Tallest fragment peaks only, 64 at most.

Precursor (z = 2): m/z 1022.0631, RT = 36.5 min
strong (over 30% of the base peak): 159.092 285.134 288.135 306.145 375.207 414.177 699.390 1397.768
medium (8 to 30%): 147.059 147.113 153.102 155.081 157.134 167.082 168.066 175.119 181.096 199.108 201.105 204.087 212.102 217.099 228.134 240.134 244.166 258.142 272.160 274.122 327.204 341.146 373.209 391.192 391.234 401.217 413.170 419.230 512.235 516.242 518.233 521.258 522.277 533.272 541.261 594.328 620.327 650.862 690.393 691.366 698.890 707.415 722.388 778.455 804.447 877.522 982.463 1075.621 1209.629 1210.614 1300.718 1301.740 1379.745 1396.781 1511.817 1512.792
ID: FSAIINPPQSAILAVGTSQ[Deamidated]K
Confidence: fairly confident, 95%
Modifications: deamidation on Q19
Formula: C92H151N23O29
Precursor mass error: +3.3 ppm
Matched intensity: 47%
Bond coverage: 10 of 19
Neutral mass: 2042.112 Da
Residues whose order the peaks leave open: F1-A3, P8-I12, G16-Q19
Labelled peaks: y1 = 147.113, int(NP) = 212.102, b2-H2O = 217.099, int(IN) = 228.134, int(SAI) = 272.160, b3-H2O = 288.135, b3 = 306.145, a4 = 391.234, b4-H2O = 401.217, b4 = 419.230, y5 = 521.258, int(PPQSAI) = 594.328, y6 = 620.327, y13^2+ = 650.862, y7 = 691.366, y14^2+ = 699.390, y8 = 804.447, y13 = 1300.718, y14-H2O = 1379.745, y14 = 1397.768, y15 = 1511.817

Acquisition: The specimen is from Trichuris suis. Protease for the digest: trypsin. Spectrometer: Q Exactive.